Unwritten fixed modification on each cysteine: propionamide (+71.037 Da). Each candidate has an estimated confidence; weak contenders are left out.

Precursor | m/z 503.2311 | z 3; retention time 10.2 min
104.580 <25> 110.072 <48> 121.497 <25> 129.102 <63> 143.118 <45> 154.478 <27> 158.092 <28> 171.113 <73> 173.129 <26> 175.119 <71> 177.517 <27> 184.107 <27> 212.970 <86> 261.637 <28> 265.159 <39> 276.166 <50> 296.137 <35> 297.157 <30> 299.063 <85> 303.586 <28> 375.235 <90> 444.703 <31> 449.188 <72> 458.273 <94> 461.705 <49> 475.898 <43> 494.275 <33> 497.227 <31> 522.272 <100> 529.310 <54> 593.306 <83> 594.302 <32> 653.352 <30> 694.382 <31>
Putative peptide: SAHTSTGDGTAM[+15.9949]VTR 0.90
Modifications: oxidation on M12
Calculated monoisotopic mass: 1506.6733 Da
Precursor error: -1.2 ppm
Intensity explained: 52%
Bonds covered: 6 of 14
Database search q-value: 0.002
Organism: Bos taurus
Neutral mass: 1506.671 Da
Specificity: one end was not made by the enzyme
Stretches of unproven order: S1-H3, T4-T10
Identified fragments:
mz,ion
175.119,y1+
276.166,y2+
375.235,y3+
522.272,y4+
261.637,y4++
593.306,y5+
297.157,y5++
296.137,b3+
158.092,y1-NH3+
458.273,y4-CH4SO+
529.310,y5-CH4SO+
265.159,y5-CH4SO++
449.188,b10-H2O++
497.227,prec-H2O+++
110.072,imm. H

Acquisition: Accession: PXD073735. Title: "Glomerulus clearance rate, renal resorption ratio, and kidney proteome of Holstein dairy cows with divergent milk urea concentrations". Origin (species): Bos taurus. Experimental condition: strain: German Holstein; material: kidney cortex and medulla; medium: total mixed ration, 15% crude protein. Proteolytic enzyme: trypsin. Note that the instrument was Q Exactive HF.